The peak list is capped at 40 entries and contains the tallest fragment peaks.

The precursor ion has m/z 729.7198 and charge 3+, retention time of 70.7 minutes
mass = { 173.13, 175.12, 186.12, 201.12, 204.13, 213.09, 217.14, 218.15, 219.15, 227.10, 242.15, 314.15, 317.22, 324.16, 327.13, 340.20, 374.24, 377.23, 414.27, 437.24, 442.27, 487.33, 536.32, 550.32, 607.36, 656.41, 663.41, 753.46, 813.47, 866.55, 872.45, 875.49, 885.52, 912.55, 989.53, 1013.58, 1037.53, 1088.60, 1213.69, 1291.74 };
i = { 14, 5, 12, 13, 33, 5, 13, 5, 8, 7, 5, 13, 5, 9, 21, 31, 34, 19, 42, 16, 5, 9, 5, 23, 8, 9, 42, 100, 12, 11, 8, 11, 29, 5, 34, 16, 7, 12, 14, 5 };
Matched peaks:
y2+	204.13
y3+	317.22
y4+	374.24
y5+	487.33
y19++	1037.53
b2+	201.12
y2-H2O+	186.12
b3-H2O+	314.15
a2+	173.13
Peptide: ISMIQWRPMAAEQSAIGIGK, strong
Modifications: none | Monoisotopic mass: 2186.1340 Da | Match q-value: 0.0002 | Precursor neutral mass: 2186.138 Da

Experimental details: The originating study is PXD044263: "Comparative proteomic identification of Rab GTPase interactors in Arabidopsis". The sample was sourced from Arabidopsis thaliana. Experimental condition: strain: Col-0; material: roots; treatment: naphthyl acetic acid; dose: 5 µM; time: 3 days after treatment (17 days growth); medium: 0.3x Murashige and Skoog, 1% sucrose, liquid; extract: anti-GFP co-immunoprecipitation of crosslinked microsomes. Protease for the digest: trypsin. MS used: Q Exactive.